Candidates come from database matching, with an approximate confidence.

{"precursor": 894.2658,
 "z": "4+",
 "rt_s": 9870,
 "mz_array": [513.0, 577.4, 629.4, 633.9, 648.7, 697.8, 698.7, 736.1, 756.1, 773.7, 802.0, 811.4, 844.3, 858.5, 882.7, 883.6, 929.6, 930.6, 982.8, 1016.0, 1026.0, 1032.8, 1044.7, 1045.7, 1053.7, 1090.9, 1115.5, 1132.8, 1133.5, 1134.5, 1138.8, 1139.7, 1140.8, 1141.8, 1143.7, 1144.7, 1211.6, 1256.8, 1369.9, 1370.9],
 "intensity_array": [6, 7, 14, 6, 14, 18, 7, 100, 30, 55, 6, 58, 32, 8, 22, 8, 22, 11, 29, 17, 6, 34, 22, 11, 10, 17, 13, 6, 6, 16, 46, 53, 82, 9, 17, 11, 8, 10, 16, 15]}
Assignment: (+304.21)-SK(+304.21)VTELEDK(+304.21)FDLLVDANDVILER
Reliability: 99%
Could also be: nothing close
PTMs: a TMTpro tag on the N-terminus, a TMTpro tag on K2 and a TMTpro tag on K9; Formula: C141[13C]21H268N32[15N]6O50; Calculated monoisotopic mass: 3573.0123 Da; Precursor error: +6.1 ppm; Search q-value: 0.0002; Source protein: Exosome complex component 10 (EXOSC10, Q01780); Residues: 101-123; Organism: Homo sapiens; Neutral mass: 3573.034 Da; Residues whose order the peaks leave open: S1-T4, E7-D8, K9-D11, N17-D18, L21-R23
Fragment matches: b11+++ (736.1), b13+++ (811.4), b12+++ (773.7), y15++ (1032.8), b14+++ (844.3), b8++ (756.1), b18+++ (982.8), y9+ (1044.7), y8+ (929.6), b15+++ (882.7), y10+ (1143.7), b19+++ (1016.0), y12+ (1369.9), y12+ isotope (1370.9), y8+ isotope (930.6), y10+ isotope (1144.7), y11+ (1256.8), b20+++ (1053.7), y18++ (1211.6), y7+ (858.5), b5++ (577.4), b4++ (513.0), b6++ (633.9)

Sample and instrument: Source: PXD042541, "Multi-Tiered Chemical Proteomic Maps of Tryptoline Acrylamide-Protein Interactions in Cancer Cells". The sample under study is from Homo sapiens. Sample details: strain: Ramos; material: cells. Proteolysis: trypsin. Fragmentation used: CID. Low-resolution MS/MS; allow 0.5 m/z on fragment masses.